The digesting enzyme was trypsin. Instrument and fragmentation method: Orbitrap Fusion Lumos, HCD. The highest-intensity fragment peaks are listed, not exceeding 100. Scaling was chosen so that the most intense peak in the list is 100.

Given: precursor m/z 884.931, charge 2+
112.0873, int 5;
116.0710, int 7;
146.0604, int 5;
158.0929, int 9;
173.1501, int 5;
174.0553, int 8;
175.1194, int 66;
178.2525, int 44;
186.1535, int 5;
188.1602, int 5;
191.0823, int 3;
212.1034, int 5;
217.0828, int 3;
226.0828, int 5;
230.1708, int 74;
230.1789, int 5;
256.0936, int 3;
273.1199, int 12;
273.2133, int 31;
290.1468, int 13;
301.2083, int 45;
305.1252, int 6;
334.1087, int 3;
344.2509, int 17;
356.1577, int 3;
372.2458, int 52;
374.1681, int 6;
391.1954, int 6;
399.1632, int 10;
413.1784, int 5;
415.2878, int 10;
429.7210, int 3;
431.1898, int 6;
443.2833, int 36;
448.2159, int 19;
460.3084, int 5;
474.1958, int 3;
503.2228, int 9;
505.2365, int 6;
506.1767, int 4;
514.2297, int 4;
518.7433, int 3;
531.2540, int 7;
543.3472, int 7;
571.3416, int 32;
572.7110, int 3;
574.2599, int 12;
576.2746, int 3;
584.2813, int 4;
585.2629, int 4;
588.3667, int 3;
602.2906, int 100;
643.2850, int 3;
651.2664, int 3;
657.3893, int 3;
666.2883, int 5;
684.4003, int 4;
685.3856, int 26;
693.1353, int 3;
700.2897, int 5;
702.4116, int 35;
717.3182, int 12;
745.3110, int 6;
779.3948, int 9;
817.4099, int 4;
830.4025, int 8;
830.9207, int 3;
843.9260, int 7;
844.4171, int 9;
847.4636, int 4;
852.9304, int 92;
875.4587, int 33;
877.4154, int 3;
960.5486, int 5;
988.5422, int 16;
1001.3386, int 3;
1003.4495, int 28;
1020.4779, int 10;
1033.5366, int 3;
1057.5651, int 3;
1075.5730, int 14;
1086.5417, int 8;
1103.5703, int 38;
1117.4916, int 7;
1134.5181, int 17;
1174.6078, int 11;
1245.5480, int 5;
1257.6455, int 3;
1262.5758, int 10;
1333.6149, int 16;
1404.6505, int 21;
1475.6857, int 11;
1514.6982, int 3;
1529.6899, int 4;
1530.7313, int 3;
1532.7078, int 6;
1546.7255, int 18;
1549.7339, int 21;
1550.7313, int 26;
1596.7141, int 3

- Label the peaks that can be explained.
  {"112.0873": "R-NH3 immonium", "158.0929": "y1-NH3", "175.1194": "y1", "230.1708": "cleaved tag", "273.1199": "y2-NH3", "273.2133": "a1", "290.1468": "y2", "301.2083": "b1", "334.1087": "internal DAM[Oxidation]", "344.2509": "a2", "372.2458": "b2", "374.1681": "y3-NH3", "391.1954": "y3", "415.2878": "a3", "431.1898": "y4-NH3", "443.2833": "b3", "448.2159": "y4", "531.2540": "y5-CH4SO", "543.3472": "a4", "571.3416": "b4", "602.2906": "y6-CH4SO", "657.3893": "a5", "666.2883": "y6", "685.3856": "b5", "717.3182": "y7-CH4SO", "830.4025": "y8-CH4SO", "847.4636": "a6", "852.9304": "precursor-CH4SO++", "875.4587": "b6", "960.5486": "a7", "988.5422": "b7", "1020.4779": "y9-CH4SO", "1075.5730": "a8", "1086.5417": "b8-NH3", "1103.5703": "b8", "1134.5181": "y10-CH4SO", "1174.6078": "b9", "1257.6455": "b10-CH4SO", "1262.5758": "y11-CH4SO", "1333.6149": "y12-CH4SO", "1404.6505": "y13-CH4SO"}

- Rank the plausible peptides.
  {"[TMT6plex]-AAAQNW[Trp->Kynurenin]LDAM[Oxidation]GTDR": 0.90}

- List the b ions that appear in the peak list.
  b1, b2, b3, b4, b5, b6, b7, b8 and b9.

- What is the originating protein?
  Molecular chaperone Hsp90 (Dhaf_2350, B8FTE7), residues 28 to 41.

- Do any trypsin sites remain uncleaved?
  No site was missed.